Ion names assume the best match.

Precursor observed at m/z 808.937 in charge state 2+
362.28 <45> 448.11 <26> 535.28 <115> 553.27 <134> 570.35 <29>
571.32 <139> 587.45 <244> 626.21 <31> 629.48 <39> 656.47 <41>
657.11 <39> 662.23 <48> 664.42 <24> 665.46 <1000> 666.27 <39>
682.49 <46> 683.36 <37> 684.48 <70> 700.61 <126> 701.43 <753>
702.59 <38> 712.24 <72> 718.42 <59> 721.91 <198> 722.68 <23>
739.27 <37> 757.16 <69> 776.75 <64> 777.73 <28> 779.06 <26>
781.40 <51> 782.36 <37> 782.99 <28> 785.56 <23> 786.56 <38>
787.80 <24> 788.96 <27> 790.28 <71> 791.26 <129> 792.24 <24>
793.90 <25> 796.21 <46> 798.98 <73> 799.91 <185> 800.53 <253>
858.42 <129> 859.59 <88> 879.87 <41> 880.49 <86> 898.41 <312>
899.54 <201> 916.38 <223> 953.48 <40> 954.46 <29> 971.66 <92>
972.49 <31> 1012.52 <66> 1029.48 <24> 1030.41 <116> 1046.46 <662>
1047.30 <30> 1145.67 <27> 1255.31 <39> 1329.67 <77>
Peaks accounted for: {"362.28": "y3 +TNK", "587.45": "y5 +PQ", "701.43": "y6 +N", "1046.46": "y9 +FVV", "1145.67": "y10 +V", "1329.67": "y12 +PS", "665.46": "y12++", "721.91": "y13++ +L", "571.32": "b6", "718.42": "b7 +F", "916.38": "b9 +VV", "1030.41": "b10 +N", "570.35": "y5-NH3", "1029.48": "y9-NH3", "553.27": "b6-H2O", "898.41": "b9-H2O", "1012.52": "b10-H2O", "799.91": "prec-H2O++", "702.59": "y6 iso1", "1047.30": "y9 iso1"}
Sequence: SSLPSVFVVNPQTNK
Conf.: 99%
PTMs: none | Matched intensity: 62% | Bonds covered: 8 of 14 | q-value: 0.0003 | Measured neutral mass: 1615.859 Da

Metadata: Species in the dataset: Bathymodiolus thermophilus and Bathymodiolus azoricus. Sample details: material: gill tissue. The protease used was trypsin. MS2 resolution: low (0.5 m/z tolerance).